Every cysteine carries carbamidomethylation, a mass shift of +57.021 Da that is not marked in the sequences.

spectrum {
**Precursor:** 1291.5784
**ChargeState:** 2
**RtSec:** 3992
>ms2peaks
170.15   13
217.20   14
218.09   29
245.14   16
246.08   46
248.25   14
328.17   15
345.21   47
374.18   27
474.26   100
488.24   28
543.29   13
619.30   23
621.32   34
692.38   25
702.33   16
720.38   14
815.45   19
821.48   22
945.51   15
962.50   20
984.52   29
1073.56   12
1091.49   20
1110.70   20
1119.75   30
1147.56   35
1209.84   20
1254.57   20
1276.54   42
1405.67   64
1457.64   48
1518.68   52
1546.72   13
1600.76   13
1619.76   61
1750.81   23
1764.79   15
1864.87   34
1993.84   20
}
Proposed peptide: NMVPFENMTLEEYYEAFPETK 99%
PTMs: none
Formula: C117H168N24O38S2
Monoisotopic mass: 2581.1393 Da
Precursor error: +1.1 ppm
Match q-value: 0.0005
Taxon: Pogona vitticeps
Order not fixed by the main ion series: N1-M2, P4-F5, P18-E19, T20-K21
Ion assignments:
- 218.09: a2
- 246.08: b2
- 248.25: y2
- 328.17: b3-NH3
- 345.21: b3
- 474.26: y4
- 621.32: y5
- 692.38: y6
- 815.45: b7-NH3
- 821.48: y7
- 945.51: b8-H2O
- 984.52: y8
- 1110.70: y18-H2O++
- 1119.75: y18++
- 1147.56: y9
- 1276.54: y10
- 1405.67: y11
- 1518.68: y12
- 1619.76: y13
- 1750.81: y14
- 1864.87: y15
- 1993.84: y16

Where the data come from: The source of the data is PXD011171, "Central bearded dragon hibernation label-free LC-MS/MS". The sample was prepared from Pogona vitticeps. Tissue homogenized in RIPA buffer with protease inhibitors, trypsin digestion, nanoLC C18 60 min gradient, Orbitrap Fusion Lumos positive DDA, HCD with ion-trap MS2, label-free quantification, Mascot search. Proteolysis was carried out with trypsin. Instrument for these spectra: Orbitrap Fusion Lumos. The fragment scans are low resolution (about ±0.5 m/z).